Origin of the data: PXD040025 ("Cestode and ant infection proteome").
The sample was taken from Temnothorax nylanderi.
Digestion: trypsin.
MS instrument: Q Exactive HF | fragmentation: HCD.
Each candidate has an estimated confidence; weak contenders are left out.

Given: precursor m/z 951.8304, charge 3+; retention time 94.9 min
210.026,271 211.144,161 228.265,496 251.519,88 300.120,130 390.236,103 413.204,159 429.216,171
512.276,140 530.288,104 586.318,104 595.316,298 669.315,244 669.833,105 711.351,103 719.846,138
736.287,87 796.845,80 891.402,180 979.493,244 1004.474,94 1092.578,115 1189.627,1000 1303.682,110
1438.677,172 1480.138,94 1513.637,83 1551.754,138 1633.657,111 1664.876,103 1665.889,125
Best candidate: ESTLVIAEHNNETLLPLTC(+57.02)NTLTAAK (prob. 90%)
Share of listed intensity explained: 63%
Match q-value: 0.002
Neutral mass: 2852.469 Da
Termini: one end was not made by the enzyme
Order taken from the database: E1-V5, I6-E12, T18-L22, T23-K26
Assignments:
210.026,271[?] 211.144,161[int LP] 228.265,496[?] 251.519,88[?] 300.120,130[b3-H2O] 390.236,103[y4] 413.204,159[b4-H2O] 429.216,171[?]
512.276,140[b5-H2O] 530.288,104[b5] 586.318,104[y11-H2O++] 595.316,298[y11++] 669.315,244[b12++] 669.833,105[?] 711.351,103[?] 719.846,138[b13++]
736.287,87[?] 796.845,80[?] 891.402,180[?] 979.493,244[y9] 1004.474,94[?] 1092.578,115[y10] 1189.627,1000[y11] 1303.682,110[?]
1438.677,172[b13] 1480.138,94[?] 1513.637,83[?] 1551.754,138[b14] 1633.657,111[?] 1664.876,103[b15] 1665.889,125[b15 M+1]